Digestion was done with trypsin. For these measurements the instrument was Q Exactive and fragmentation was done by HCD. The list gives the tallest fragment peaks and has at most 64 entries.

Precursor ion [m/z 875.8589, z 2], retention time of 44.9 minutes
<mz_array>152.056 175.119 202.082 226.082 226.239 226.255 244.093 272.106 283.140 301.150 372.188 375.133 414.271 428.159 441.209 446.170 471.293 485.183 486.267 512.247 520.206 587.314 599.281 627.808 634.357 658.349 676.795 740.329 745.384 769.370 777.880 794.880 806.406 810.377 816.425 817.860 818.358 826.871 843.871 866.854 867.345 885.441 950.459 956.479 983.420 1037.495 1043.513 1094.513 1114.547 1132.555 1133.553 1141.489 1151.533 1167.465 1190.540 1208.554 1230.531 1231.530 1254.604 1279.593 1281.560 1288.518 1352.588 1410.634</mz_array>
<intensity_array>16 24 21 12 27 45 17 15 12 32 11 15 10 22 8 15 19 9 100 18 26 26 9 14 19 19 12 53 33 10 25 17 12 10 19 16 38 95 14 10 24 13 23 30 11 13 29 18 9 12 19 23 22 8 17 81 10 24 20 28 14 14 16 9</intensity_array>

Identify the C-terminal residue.
Residue: arginine (R).

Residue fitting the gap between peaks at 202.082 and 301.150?
Peak-to-peak difference 99.068; matches valine (V), residue mass 99.068.

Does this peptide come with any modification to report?
The answer is yes: phosphorylation on S5 and phosphorylation on S9.

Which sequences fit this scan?
NSVAS(ph)ASAS(ph)ASATPVDR
Confidence: confident
Next best: none close

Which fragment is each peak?
486.267 [y4], 826.871 [parent-H3PO4(2+)], 745.384 [y7], 301.150 [b3], 956.479 [y10-H3PO4], 1043.513 [y11-H3PO4], 587.314 [y5], 175.119 [y1], 867.345 [parent-NH3(2+)], 1141.489 [y11], 202.082 [b2], 816.425 [y8], 658.349 [y6], 512.247 [b6-H3PO4], 1352.588 [y14-H3PO4], 885.441 [y9-H3PO4], 283.140 [b3-H2O], 676.795 [y14-H3PO4(2+)], 983.420 [y9], 372.188 [b4], 866.854 [parent-H2O(2+)], 1114.547 [y12-H3PO4], 599.281 [b7-H3PO4], 1167.465 [b13-H3PO4], 441.209 [b5-H3PO4]

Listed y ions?
y1, y4, y5, y6, y7, y8, y9 and y11.

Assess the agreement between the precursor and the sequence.
The calculated m/z comes out at 875.8559, for an error of +3.5 ppm.

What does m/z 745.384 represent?
The ion at m/z 745.384 is y7, corresponding to the last 7 residues (SATPVDR), charge 1+.